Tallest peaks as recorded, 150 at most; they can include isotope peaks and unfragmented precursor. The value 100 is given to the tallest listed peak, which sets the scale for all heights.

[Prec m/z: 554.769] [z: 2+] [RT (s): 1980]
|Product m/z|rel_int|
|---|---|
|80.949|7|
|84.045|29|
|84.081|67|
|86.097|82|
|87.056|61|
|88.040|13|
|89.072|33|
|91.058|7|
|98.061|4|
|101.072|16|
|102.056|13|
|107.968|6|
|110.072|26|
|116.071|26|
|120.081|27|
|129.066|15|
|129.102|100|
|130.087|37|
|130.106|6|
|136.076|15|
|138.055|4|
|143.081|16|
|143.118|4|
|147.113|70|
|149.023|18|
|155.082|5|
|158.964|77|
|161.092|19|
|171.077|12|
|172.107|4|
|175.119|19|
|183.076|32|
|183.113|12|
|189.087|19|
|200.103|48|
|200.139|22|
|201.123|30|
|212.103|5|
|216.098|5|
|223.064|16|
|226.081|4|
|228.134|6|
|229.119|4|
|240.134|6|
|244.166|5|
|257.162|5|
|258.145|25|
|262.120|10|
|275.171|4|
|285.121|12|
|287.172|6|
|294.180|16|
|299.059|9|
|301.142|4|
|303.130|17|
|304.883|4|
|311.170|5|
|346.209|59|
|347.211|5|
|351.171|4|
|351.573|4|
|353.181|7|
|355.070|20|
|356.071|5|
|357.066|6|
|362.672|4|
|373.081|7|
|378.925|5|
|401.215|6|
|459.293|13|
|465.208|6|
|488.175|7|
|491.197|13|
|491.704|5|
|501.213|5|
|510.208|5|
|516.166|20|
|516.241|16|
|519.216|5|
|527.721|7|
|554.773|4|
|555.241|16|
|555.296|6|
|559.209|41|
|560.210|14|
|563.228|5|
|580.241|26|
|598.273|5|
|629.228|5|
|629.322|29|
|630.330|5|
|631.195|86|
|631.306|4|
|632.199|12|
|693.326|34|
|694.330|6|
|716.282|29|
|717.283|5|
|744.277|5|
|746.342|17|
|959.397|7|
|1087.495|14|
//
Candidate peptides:
* STNILDNM[+15.9949]GK (0.99)
Molecular formula: C44H77N13O18S | Share of listed intensity explained: 37% | Backbone bonds with an ion: 7 of 9 | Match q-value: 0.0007 | Protein match: WD repeat and HMG-box DNA-binding protein 1 (WDHD1, O75717) | Protein's organism: Homo sapiens | Neutral mass: 1107.523 Da | Order not fixed by the main ion series: S1-T2, M8-G9
Ions assigned:
84.081  imm K-NH3
86.097  imm L/I
87.056  imm N
88.040  imm D
129.102  y1-H2O
130.087  y1-NH3
130.106  y1-H2O 13C
147.113  y1
161.092  a2
171.077  b2-H2O
189.087  b2
285.121  b3-H2O
287.172  y3-CH4SO
303.130  b3
351.171  y3
401.215  y4-CH4SO
465.208  y4
516.241  y5-CH4SO
554.773  p++
580.241  y5
629.322  y6-CH4SO
630.330  y6-CH4SO 13C
693.326  y6
694.330  y6 13C

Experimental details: The biological source of the sample is Homo sapiens. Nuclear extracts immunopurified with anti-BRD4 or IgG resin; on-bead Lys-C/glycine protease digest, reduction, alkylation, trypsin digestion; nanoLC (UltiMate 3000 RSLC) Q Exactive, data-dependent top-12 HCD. The sample: material: nuclear extract of leukemia cells; extract: BRD4 immunopurification, on-bead digest. For digestion, trypsin was used. Instrument: Q Exactive (fragmentation by HCD).